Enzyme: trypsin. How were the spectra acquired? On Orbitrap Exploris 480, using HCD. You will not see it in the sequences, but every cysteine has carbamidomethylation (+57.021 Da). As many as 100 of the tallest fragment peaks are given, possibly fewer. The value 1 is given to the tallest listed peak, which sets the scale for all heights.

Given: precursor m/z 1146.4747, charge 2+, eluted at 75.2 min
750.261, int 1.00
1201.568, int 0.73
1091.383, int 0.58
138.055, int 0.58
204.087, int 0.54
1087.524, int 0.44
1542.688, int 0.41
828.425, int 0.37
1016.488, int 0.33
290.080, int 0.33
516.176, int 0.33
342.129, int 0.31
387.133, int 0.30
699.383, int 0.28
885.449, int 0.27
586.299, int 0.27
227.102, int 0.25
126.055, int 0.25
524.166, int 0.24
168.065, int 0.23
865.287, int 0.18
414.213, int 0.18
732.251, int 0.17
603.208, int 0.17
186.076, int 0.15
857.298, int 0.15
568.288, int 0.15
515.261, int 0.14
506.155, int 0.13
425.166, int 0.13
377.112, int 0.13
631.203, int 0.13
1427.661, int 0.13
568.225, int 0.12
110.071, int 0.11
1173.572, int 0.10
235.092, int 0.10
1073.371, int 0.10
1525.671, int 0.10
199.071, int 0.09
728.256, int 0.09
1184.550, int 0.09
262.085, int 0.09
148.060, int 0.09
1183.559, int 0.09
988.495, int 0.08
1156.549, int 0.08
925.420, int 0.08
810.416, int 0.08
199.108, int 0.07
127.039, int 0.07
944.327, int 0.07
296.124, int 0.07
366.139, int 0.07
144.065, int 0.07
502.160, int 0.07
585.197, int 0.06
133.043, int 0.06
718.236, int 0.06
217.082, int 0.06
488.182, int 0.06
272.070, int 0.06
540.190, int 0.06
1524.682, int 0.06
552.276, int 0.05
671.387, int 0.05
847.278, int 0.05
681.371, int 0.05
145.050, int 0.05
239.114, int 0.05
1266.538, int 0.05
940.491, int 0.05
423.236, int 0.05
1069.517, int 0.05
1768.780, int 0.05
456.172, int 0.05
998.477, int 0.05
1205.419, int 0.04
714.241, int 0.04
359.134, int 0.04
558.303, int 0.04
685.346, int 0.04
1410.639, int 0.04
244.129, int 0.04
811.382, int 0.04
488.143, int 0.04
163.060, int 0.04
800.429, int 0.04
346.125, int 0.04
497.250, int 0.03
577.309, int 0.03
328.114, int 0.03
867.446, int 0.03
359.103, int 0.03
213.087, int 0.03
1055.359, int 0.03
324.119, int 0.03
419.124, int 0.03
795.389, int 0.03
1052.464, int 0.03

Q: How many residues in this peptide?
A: It contains 20 residues.

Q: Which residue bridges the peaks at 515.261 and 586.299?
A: It works out to 71.038, which fits alanine (A) (residue mass 71.037).

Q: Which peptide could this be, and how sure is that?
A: YLHTALEGMANPEDPECESE [99%]

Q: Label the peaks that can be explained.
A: 110.07 (H immonium), 133.04 (C(cam) immonium), 148.06 (y1), 199.11 (internal-PE-CO), 213.09 (internal-DP), 217.08 (y2-H2O), 227.10 (internal-PE), 235.09 (y2), 239.11 (internal-HT), 262.09 (internal-EC-CO), 272.07 (internal-EC-H2O), 290.08 (internal-EC), 324.12 (internal-PED-H2O), 342.13 (internal-PED), 346.13 (y3-H2O), 359.10 (internal-CES-H2O), 377.11 (internal-CES), 387.13 (internal-PEC), 414.21 (b3), 419.12 (internal-ECE), 423.24 (internal-LHTA), 456.17 (internal-NPED), 497.25 (b4-H2O), 502.16 (internal-DPEC), 506.16 (y4-H2O), 515.26 (b4), 516.18 (internal-PECE), 524.17 (y4), 558.30 (a5), 568.23 (internal-PEDPE), 568.29 (b5-H2O), 586.30 (b5), 603.21 (internal-PECES), 671.39 (a6), 681.37 (b6-H2O), 699.38 (b6), 728.26 (internal-PEDPEC), 732.25 (y6-H2O), 750.26 (y6), 800.43 (a7), 810.42 (b7-H2O), 828.43 (b7), 847.28 (y7-H2O), 865.29 (y7), 885.45 (b8), 988.50 (a9), 998.48 (b9-H2O), 1016.49 (b9), 1069.52 (b10-H2O), 1073.37 (y9-H2O), 1087.52 (b10), 1091.38 (y9), 1173.57 (a11), 1183.56 (b11-H2O), 1184.55 (b11-NH3), 1201.57 (b11), 1205.42 (y10), 1410.64 (b13-NH3), 1427.66 (b13), 1524.68 (b14-H2O), 1525.67 (b14-NH3), 1542.69 (b14), 1768.78 (b16)

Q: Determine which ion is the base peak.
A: The ion observed at m/z 750.261 is y6. It represents the last 6 residues (PECESE), charge 1+.

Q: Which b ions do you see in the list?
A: b3, b4, b5, b6, b7, b8, b9, b10, b11, b13, b14 and b16.